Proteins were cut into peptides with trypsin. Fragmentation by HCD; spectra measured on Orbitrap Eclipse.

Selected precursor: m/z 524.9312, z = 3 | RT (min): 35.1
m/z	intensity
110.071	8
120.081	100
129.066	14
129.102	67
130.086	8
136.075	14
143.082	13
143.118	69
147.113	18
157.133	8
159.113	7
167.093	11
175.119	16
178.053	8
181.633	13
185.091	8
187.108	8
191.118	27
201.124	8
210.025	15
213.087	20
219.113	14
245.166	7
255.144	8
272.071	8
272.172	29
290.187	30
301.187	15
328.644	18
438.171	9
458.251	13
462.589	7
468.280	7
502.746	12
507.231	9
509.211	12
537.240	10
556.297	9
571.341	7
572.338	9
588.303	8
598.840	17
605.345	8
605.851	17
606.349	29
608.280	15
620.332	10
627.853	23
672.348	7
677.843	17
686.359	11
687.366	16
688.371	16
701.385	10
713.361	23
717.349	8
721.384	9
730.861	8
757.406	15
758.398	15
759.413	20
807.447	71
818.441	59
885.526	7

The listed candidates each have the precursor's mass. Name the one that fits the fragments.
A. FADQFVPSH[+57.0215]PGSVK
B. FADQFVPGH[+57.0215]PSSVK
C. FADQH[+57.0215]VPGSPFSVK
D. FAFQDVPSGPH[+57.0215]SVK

C fits best. Ion types: b and y; matched: 6 for A, 6 for B, 9 for C and 4 for D.

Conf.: strong, 85%
Fragment matches:
| m/z | ion |
|---|---|
| 147.11 | y1 |
| 721.38 | y7 |
| 818.44 | y8 |
| 556.30 | y10²⁺ |
| 620.33 | y11²⁺ |
| 677.84 | y12²⁺ |
| 713.36 | y13²⁺ |
| 219.11 | b2 |
| 328.64 | b5²⁺ |
| 129.10 | y1-H2O |
| 130.09 | y1-NH3 |
| 191.12 | a2 |
| 438.17 | int(DQH[+57.0215]) |
| 509.21 | int(ADQH[+57.0215]) |
| 537.24 | int(DQH[+57.0215]V) |
| 110.07 | imm. H |
| 120.08 | imm. F |